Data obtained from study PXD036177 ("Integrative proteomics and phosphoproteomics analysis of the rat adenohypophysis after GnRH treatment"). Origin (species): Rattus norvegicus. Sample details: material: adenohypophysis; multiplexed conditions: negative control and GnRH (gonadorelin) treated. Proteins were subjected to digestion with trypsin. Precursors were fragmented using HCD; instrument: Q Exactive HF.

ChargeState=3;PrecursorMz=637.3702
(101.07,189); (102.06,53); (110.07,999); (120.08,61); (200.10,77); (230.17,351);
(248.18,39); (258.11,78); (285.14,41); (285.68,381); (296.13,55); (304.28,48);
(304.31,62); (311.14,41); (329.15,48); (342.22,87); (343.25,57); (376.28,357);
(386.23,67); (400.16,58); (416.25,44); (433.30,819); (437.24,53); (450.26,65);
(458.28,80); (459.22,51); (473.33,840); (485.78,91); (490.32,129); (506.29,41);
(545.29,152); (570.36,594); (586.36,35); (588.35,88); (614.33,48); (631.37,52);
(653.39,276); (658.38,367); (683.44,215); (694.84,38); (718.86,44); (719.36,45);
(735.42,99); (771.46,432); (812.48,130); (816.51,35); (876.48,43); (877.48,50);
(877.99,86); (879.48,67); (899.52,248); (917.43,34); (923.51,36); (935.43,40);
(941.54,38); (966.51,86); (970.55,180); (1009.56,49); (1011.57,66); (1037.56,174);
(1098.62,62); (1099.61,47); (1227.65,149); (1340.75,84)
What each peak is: imm Q at 101.07 | imm E at 102.06 | imm H at 110.07 | int. QA at 200.10 | cleaved tag at 230.17 | int. QE at 258.11 | y3++ at 285.68 | int. AQE-H2O at 311.14 | int. AQE at 329.15 | y4++ at 342.22 | y1+ at 376.28 | b1+ at 416.25 | y2+ at 433.30 | y7++ at 506.29 | b2+ at 545.29 | y3+ at 570.36 | prec-H2O+++ at 631.37 | b3+ at 658.38 | y4+ at 683.44 | b4+ at 771.46 | y5+ at 812.48 | b5+ at 899.52 | y6-NH3+ at 923.51 | b6+ at 970.55 | y7+ at 1011.57 | b7+ at 1098.62 | b8+ at 1227.65 | b9+ at 1340.75
Best candidate: [TMT6plex]-WELIQAQELHGK[TMT6plex]
Certainty: 0.99
Modifications: a TMT 6/10/11-plex tag on the N-terminus and a TMT 6/10/11-plex tag on K12
Intensity explained: 66%
Bond coverage: 11 of 11
Measured neutral mass: 1909.089 Da
Order not fixed by the main ion series: none